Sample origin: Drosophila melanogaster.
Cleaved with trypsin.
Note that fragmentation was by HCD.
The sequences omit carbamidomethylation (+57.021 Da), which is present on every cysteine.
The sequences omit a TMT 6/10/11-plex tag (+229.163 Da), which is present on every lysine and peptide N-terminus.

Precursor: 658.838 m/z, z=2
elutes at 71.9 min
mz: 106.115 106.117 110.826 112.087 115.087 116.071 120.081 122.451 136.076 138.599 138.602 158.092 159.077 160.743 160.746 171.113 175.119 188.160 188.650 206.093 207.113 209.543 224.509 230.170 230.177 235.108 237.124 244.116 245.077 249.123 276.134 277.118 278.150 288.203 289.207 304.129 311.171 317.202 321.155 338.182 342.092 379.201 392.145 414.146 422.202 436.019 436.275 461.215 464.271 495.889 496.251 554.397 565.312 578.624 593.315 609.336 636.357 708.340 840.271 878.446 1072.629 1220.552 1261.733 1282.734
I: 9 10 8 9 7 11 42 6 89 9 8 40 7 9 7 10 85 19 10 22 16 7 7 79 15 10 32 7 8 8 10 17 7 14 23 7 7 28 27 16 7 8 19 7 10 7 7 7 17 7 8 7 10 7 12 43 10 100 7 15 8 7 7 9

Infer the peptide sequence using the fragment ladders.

Precursor at m/z 658.838 and 2+, hence neutral mass 1315.661 Da.

y series, read from the C-terminus, beginning at water plus a proton (19.018):
y1 175.119: +156.101 = R
y2 338.182: +163.063 = Y
y4 496.251: +158.069 = possibly A + S, or G + T
y5 609.336: +113.085 = L/I
Beyond the last y ion, up to the whole peptide (MH+): 707.33 = a gap, not read here

b ladder (N-terminus first), start = proton (1.007):
b1 317.202: +316.195 = S with the terminal +229.16
b2 464.271: +147.069 = F
b3 593.315: +129.044 = E
b4 708.340: +115.025 = D
b6 878.446: +170.106 = possibly A + V, or G + L/I
Mass difference, last b ion to MH+ minus H2O: 420.21 = a gap, not read here

Given the precursor mass, the b ion at 878.446 and the y ion at 496.251 break bonds that are 57.02 apart: G
Given the precursor mass, the b ion at 878.446 and the y ion at 338.182 break bonds that are 101.05 apart: T

The spectrum matches SFEDIGTYR, whose calculated mass is 1315.661 Da. The masses do not tell L from I, so that choice is not read from the ladders.

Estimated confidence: 99%
Ion assignments: 112.09 is imm(R-NH3); 120.08 is imm(F); 136.08 is imm(Y); 158.09 is y1-NH3; 159.08 is internal GT; 171.11 is internal IG; 175.12 is y1; 230.17 is tag ion; 245.08 is internal ED; 249.12 is internal FE-CO; 277.12 is internal FE; 289.21 is a1; 317.20 is b1; 321.16 is y2-NH3; 338.18 is y2; 392.15 is internal FED; 422.20 is y3-NH3; 436.28 is a2; 464.27 is b2; 496.25 is y4; 593.32 is b3; 609.34 is y5; 708.34 is b4; 878.45 is b6